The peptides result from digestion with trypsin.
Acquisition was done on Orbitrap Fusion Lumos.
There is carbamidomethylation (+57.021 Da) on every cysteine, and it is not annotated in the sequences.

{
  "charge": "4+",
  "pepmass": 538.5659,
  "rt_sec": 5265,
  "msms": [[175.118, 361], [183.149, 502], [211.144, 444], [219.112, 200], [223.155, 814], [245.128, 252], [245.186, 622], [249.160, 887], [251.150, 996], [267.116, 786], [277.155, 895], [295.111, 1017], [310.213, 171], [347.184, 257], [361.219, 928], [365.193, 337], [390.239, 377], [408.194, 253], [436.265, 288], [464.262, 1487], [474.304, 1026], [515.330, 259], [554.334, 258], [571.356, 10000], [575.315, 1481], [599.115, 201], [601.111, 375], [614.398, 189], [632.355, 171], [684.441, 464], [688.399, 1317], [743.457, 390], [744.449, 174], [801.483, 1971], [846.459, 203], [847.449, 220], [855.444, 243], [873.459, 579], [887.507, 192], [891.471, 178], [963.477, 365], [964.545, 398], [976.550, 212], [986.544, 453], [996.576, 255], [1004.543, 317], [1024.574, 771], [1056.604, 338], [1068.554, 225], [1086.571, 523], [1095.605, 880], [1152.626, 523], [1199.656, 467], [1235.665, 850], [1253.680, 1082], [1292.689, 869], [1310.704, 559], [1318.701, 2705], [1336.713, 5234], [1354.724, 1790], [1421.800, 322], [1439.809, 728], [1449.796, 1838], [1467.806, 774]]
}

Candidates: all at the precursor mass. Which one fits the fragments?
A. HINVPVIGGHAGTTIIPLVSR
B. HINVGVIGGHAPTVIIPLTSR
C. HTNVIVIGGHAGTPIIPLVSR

A.

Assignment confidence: almost certain, 99%
Fragment matches:
175.118  y1+
361.219  y3+
474.304  y4+
571.356  y5+
684.441  y6+
251.150  b2+
365.193  b3+
464.262  b4+
887.507  b9+
1024.574  b10+
1095.605  b11+
1152.626  b12+
1253.680  b13+
1354.724  b14+
1467.806  b15+
245.128  y2-NH3+
554.334  y5-NH3+
347.184  b3-H2O+
1235.665  b13-H2O+
1336.713  b14-H2O+
1449.796  b15-H2O+
223.155  a2+
436.265  a4+
996.576  a10+
1439.809  a15+
183.149  IP-CO internal
211.144  IP internal
310.213  PVI internal